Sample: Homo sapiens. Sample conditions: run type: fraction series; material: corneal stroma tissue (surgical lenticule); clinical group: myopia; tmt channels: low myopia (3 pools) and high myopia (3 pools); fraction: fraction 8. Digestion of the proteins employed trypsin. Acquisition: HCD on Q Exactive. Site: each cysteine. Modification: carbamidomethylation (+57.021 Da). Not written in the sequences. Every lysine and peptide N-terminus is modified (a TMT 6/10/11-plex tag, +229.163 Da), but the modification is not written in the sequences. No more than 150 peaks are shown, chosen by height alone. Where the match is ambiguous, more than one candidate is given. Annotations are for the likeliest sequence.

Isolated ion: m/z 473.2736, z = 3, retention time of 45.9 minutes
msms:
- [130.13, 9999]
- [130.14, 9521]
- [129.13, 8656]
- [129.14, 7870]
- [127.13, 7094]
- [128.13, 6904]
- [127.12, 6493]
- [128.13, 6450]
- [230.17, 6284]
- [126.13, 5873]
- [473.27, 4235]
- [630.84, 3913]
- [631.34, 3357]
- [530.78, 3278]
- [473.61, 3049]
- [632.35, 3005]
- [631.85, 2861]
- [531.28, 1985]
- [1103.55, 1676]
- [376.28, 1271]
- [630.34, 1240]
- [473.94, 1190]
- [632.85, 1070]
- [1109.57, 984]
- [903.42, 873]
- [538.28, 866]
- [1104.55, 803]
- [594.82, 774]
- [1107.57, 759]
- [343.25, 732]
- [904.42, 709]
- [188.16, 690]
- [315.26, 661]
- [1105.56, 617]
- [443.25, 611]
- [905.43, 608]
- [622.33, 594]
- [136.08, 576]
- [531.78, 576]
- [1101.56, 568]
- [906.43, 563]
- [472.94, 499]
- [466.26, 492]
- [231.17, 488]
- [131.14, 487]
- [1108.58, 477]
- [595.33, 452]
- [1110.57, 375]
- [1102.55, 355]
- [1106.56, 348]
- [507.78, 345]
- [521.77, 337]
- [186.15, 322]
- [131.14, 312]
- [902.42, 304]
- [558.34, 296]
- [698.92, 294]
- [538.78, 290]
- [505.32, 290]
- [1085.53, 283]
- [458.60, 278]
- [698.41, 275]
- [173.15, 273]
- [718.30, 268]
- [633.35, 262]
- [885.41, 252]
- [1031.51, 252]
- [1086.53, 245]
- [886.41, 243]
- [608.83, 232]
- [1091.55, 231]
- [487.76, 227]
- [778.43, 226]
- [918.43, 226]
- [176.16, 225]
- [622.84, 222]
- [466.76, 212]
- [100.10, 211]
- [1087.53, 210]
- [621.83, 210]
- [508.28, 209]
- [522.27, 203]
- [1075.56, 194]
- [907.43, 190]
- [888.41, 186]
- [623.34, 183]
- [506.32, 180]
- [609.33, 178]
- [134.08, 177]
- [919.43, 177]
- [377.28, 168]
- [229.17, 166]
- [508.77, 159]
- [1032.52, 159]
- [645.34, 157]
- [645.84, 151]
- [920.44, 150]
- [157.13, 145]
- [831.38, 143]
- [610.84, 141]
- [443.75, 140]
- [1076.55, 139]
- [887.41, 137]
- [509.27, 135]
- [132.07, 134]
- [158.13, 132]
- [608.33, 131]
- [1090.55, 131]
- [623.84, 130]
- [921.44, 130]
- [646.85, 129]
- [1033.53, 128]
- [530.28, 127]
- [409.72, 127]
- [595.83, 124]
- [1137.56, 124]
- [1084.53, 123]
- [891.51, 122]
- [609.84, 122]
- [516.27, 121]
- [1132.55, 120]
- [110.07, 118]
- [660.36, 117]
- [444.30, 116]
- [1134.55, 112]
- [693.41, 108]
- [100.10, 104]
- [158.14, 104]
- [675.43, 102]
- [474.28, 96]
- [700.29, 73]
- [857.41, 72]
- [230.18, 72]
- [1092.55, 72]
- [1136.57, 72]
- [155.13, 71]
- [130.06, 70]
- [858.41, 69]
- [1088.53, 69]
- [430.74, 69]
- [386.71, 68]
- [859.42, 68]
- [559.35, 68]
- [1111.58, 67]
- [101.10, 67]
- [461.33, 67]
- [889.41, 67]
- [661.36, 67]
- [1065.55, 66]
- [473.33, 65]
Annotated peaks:
- 376.28: y1 +K
- 430.74: y5++
- 487.76: y6++ +N
- 1075.56: y7 +T
- 538.28: y7++
- 343.25: b1 +I
- 444.30: b2 +T
- 558.34: b3 +N
- 778.43: b5 +YG
- 891.51: b6 +I
- 315.26: a1
- 473.27: precursor+++
- 136.08: Y immonium
- 230.17: whole tag
- 126.13: reporter ion
- 127.12: reporter ion
- 127.13: reporter ion
- 128.13: reporter ion
- 128.13: reporter ion
- 129.13: reporter ion
- 129.14: reporter ion
- 130.13: reporter ion
- 130.14: reporter ion
- 131.14: reporter ion
- 131.14: reporter ion
- 231.17: whole tag isotope
- 377.28: y1 isotope
- 473.61: precursor+++ isotope
- 473.94: precursor+++ 2nd isotope
- 474.28: precursor+++ 3rd isotope
- 538.78: y7++ isotope
- 559.35: b3 isotope
- 1076.55: y7 isotope
Likeliest peptide: ITNYGIEK with a sodium ion in place of a proton (+21.982 Da) (unlocalised)
Confidence: weak, 40%
Neutral mass: 1416.799 Da